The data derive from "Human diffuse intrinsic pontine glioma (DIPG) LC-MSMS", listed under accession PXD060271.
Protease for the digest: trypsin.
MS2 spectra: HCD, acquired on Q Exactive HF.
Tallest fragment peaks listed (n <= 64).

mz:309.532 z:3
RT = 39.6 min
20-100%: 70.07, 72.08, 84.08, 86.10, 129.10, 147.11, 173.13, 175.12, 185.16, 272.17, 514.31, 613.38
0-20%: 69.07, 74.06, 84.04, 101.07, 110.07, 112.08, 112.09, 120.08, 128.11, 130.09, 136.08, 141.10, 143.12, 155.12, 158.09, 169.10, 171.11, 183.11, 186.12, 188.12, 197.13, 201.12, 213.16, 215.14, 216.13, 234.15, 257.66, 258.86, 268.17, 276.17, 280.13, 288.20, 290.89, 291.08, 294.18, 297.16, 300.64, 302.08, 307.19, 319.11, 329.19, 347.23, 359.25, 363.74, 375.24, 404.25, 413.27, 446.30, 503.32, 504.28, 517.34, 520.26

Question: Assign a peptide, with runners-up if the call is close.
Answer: {"TVIVK(+57.02)GPR": "90%"}

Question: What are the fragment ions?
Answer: 175.12: y1 | 272.17: y2 | 329.19: y3 | 514.31: y4 | 257.66: y4(2+) | 613.38: y5 | 307.19: y5(2+) | 363.74: y6(2+) | 201.12: b2 | 158.09: y1-NH3 | 183.11: b2-H2O | 74.06: a1 | 173.13: a2 | 185.16: internal VI-CO | 213.16: internal VI | 70.07: imm. P | 72.08: imm. V | 86.10: imm. L/I | 112.09: imm. R-NH3

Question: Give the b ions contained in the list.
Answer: b2.

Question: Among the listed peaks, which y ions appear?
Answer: y1, y2, y3, y4, y5 and y6.

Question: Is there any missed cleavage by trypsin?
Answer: No, none.